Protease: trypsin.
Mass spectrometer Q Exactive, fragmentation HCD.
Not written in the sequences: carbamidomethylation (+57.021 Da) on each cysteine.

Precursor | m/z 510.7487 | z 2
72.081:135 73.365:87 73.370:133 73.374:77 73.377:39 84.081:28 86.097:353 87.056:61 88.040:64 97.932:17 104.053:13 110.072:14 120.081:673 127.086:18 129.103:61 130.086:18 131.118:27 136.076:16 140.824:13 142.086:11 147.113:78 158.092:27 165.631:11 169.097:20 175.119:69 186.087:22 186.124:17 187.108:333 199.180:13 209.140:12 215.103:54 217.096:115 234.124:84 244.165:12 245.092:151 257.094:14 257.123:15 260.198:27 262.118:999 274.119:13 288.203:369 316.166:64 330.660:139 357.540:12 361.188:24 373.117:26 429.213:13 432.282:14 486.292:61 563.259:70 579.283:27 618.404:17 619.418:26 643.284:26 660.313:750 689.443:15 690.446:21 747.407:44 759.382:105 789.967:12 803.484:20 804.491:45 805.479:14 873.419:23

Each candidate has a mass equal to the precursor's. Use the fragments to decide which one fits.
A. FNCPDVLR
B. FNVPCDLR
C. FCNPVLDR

Final answer: B, FNVPCDLR. The counts of b and y ions that match are 5 for A, 9 for B and 2 for C.

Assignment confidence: 99%
Fragment annotation: b2 = 262.118; y5 = 660.313; imm(F) = 120.081; y2 = 288.203; imm(L/I) = 86.097; b2-NH3 = 245.092; y5^2 = 330.660; imm(V) = 72.081; y6 = 759.382; a2 = 234.124; y4 = 563.259; y1 = 175.119; imm(D) = 88.040; imm(N) = 87.056; y1-NH3 = 158.092; int PCD = 373.117; y5-NH3 = 643.284; b3 = 361.188; y7 = 873.419